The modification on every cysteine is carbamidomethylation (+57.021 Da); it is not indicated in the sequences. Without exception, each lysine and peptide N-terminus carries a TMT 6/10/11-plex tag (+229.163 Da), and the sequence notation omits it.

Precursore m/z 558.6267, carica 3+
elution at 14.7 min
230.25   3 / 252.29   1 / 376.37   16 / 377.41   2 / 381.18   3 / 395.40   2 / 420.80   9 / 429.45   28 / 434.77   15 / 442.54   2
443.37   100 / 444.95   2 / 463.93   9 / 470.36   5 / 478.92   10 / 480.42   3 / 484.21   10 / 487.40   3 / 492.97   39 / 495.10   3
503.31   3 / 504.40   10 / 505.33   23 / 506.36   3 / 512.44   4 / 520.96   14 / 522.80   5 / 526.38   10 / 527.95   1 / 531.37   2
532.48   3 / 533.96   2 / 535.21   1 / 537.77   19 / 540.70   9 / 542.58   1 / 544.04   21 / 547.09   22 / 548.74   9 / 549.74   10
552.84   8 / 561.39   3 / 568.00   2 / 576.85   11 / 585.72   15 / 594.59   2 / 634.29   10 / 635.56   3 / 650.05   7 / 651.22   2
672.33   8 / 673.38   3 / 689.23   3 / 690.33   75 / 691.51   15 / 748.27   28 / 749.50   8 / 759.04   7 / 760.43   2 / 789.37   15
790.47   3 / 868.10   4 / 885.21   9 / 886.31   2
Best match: GW[+31.9898]ENHVEGQK
Reliability: fairly confident
Competing matches: none close
Modifications: dioxidation on W2 | Mass error: +0.5 ppm | Intensity explained: 59% | Bond coverage: 8 of 9 | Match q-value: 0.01 | Protein match: Cytoplasmic dynein 1 heavy chain 1 (DYNC1H1, Q14204) | Observed mass: 1672.858 Da
Assigned peaks: 376.37: y1 | 504.40: y2 | 561.39: y3 | 690.33: y4 | 789.37: y5 | 463.93: y6²⁺ | 520.96: y7²⁺ | 505.33: b2 | 634.29: b3 | 748.27: b4 | 885.21: b5 | 443.37: b5²⁺ | 492.97: b6²⁺ | 650.05: b9²⁺ | 672.33: y4-H2O | 585.72: b8²⁺ or y8²⁺ | 377.41: y1 M+1 | 506.36: b2 M+1 | 691.51: y4 M+1 | 790.47: y5 M+1 | 886.31: b5 M+1

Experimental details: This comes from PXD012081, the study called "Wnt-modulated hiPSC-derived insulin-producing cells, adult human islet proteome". Source organism: Homo sapiens. The sample: run type: fraction series; material: hiPSC-derived pancreatic endocrine cells and adult pancreatic islets (mixed in TMT pool); extract: basic pH reversed-phase peptide fraction. The peptides result from digestion with trypsin. Recorded with CID fragmentation (instrument: Orbitrap Fusion). Fragment tolerance: 0.5 m/z.